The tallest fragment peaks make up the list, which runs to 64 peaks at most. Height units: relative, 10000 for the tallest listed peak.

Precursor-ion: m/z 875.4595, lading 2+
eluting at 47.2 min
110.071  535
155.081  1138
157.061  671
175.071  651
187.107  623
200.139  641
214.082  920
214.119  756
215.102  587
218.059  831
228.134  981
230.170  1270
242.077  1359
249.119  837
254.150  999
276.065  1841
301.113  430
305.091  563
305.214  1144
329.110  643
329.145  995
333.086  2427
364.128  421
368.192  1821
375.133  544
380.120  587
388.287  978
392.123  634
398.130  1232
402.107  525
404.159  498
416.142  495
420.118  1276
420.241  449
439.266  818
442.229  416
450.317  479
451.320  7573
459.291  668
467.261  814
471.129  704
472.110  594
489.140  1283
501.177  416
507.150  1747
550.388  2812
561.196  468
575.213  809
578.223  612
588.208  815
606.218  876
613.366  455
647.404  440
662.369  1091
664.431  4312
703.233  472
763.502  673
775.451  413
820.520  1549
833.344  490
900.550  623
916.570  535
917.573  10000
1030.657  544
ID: SSGC[Carbamidomethyl]DVNLPGVNVK[TMTpro]
Confidence: very high, 99%
Other contenders: none found
Modifications: carbamidomethylation on C4 and a TMTpro tag on K14 | Elemental formula: C67[13C]7H125N19[15N]2O25S | Theoretical neutral mass: 1748.9052 Da | Error: -0.4 ppm | Matched intensity: 77% | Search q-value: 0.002 | Source protein: Neuroblast differentiation-associated protein AHNAK (AHNAK, Q09666) | Location: 5499-5512 | Taxon: Homo sapiens
Marked peaks: 917.573 [y6+], 451.320 [y1+], 664.431 [y3+], 550.388 [y2+], 333.086 [GC[Carbamidomethyl]D internal], 276.065 [C[Carbamidomethyl]D internal], 368.192 [PGVN internal], 507.150 [b5+], 820.520 [y5+], 489.140 [b5-H2O+], 420.118 [SGC[Carbamidomethyl]D internal], 305.214 [cleaved tag], 155.081 [PG internal], 254.150 [PGV internal], 329.145 [DVN internal], 228.134 [NL internal], 214.082 [b3-H2O+], 606.218 [b6+], 218.059 [GC[Carbamidomethyl] internal], 588.208 [b6-H2O+], 467.261 [PGVNV internal], 214.119 [VN internal], 763.502 [y4+], 157.061 [b2-H2O+], 175.071 [b2+], 200.139 [NL-CO internal], 392.123 [b4+], 187.107 [DV-CO internal], 900.550 [y6-NH3+], 578.223 [a6+], 215.102 [DV internal], 305.091 [SGC[Carbamidomethyl] internal], 375.133 [C[Carbamidomethyl]DV internal], 1030.657 [y7+], 833.344 [b8+], 703.233 [b7-NH3+], 647.404 [y3-NH3+], 364.128 [a4+], 442.229 [DVNL internal]

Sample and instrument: This one is from Homo sapiens. Protease: trypsin. MS/MS on Q Exactive, fragmentation by HCD.